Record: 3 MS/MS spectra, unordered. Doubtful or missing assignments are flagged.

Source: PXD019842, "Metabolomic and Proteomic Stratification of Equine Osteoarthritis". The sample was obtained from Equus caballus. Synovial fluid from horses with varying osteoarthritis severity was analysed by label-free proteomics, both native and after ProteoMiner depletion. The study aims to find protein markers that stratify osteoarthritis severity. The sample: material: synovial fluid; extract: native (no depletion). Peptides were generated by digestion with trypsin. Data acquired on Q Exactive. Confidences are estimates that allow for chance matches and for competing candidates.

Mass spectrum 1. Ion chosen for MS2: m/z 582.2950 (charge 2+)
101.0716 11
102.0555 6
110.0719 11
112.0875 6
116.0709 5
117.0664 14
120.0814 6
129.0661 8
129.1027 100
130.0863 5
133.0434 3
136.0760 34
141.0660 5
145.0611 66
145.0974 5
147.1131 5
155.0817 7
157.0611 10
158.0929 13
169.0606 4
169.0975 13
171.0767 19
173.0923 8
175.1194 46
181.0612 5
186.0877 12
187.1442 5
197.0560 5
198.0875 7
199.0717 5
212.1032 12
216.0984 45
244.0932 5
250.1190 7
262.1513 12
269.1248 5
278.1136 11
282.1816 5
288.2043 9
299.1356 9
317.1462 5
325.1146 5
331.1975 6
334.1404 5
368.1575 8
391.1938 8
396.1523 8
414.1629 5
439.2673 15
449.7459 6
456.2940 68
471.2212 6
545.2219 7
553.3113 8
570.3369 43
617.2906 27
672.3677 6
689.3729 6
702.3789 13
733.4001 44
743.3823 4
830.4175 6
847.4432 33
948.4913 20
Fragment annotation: nothing assigned
ID: none found

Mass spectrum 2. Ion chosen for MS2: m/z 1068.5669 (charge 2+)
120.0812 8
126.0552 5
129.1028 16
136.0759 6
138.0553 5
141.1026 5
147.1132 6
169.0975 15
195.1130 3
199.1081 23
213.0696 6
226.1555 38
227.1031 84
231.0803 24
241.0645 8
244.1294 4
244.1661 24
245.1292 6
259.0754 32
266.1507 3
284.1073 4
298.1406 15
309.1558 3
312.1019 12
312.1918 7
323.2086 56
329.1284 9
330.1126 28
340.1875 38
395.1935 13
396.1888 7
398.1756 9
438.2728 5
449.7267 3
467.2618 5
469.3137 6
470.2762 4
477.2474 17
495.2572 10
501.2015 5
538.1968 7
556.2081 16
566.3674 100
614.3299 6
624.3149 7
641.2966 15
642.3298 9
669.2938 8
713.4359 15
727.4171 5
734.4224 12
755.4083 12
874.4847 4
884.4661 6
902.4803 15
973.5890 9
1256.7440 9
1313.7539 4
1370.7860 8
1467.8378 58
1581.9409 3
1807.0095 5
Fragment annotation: nothing assigned
ID: no reliable match

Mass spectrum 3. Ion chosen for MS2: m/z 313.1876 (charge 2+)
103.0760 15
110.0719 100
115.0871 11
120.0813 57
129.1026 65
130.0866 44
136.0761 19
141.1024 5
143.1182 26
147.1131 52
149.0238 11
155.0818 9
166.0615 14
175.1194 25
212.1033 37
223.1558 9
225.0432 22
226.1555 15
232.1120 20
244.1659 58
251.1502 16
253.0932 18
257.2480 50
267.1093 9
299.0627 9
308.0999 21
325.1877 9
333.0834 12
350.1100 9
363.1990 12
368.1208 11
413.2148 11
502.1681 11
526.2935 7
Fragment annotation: nothing assigned
ID: unidentified